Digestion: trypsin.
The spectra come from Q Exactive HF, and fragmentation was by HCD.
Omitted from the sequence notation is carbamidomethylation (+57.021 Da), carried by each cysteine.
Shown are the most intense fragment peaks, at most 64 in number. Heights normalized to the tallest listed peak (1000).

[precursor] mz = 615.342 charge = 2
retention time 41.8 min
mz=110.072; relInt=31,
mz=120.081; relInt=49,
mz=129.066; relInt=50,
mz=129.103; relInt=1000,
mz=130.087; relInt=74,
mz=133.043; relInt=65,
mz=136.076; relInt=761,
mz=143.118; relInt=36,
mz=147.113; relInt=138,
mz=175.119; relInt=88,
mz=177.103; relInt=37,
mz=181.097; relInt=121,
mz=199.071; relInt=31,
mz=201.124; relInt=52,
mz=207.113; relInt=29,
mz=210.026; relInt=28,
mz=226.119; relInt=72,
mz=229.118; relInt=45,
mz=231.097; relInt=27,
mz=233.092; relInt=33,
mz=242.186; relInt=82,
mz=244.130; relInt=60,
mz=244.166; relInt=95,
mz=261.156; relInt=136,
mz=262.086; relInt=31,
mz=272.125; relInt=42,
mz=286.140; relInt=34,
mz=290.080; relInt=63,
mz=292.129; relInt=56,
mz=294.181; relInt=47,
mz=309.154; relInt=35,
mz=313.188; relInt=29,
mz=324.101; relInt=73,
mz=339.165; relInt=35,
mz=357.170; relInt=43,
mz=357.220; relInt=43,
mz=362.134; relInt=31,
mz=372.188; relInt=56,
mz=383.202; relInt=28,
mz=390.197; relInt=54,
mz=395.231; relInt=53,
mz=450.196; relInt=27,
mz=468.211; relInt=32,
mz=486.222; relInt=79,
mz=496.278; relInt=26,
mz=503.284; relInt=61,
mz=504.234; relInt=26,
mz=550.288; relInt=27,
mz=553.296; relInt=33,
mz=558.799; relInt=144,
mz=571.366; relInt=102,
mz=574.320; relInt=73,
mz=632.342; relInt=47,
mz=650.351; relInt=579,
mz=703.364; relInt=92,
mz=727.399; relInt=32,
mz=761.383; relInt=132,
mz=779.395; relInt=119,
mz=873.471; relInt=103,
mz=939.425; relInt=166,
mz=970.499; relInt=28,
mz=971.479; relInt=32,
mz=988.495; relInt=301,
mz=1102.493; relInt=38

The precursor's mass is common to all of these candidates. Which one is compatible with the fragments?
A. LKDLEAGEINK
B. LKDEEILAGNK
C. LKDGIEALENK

Best fit: C
Series b and y, matched ions: 9 for A, 7 for B and 11 for C.

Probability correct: 99%
What each peak is: y1-H2O 129.103 | y1-NH3 130.087 | y1 147.113 | b2 242.186 | y2-NH3 244.130 | y2 261.156 | internal-DGI 286.140 | y3-H2O 372.188 | y3 390.197 | y4 503.284 | y10-NH3++ 550.288 | y10++ 558.799 | y5 574.320 | y6 703.364 | b7 727.399 | y8 873.471 | y9 988.495